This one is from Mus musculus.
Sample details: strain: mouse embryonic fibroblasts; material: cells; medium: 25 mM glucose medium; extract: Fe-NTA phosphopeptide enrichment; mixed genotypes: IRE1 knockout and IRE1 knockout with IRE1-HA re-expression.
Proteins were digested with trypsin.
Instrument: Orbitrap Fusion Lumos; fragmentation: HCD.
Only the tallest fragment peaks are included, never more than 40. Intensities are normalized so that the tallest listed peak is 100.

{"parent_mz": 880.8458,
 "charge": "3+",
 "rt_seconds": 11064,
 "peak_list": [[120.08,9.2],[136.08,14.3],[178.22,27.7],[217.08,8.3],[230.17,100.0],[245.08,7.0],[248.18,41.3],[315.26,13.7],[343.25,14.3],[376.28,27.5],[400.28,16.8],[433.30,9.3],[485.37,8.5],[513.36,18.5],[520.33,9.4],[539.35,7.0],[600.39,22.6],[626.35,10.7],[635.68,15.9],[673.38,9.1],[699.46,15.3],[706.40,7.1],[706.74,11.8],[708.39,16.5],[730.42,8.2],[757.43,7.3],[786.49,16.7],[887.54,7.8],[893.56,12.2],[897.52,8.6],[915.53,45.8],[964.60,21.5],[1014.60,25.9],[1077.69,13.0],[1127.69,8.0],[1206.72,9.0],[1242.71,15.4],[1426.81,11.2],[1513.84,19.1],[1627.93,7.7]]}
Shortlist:
* (+229.16)-IGLSVSEVISGYEIAC(+57.02)K(+229.16)K(+229.16): 99%
Formula: C110[13C]12H205N24[15N]3O34S
Error: -0.8 ppm
Share of listed intensity explained: 70%
Bonds covered: 15 of 17
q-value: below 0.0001
Neutral mass: 2639.516 Da
Residues whose order the peaks leave open: G11-Y12, C16-K17
Ion assignments:
  376.28 y1
  893.56 y3
  964.60 y4
  1077.69 y5
  539.35 y5^2
  1206.72 y6
  1426.81 y8
  1513.84 y9
  757.43 y9^2
  343.25 b1
  400.28 b2
  513.36 b3
  600.39 b4
  699.46 b5
  786.49 b6
  915.53 b7
  1014.60 b8
  1127.69 b9
  897.52 b7-H2O
  315.26 a1
  485.37 a3
  887.54 a7
  217.08 int. SE
  136.08 imm(Y)
  230.17 tag ion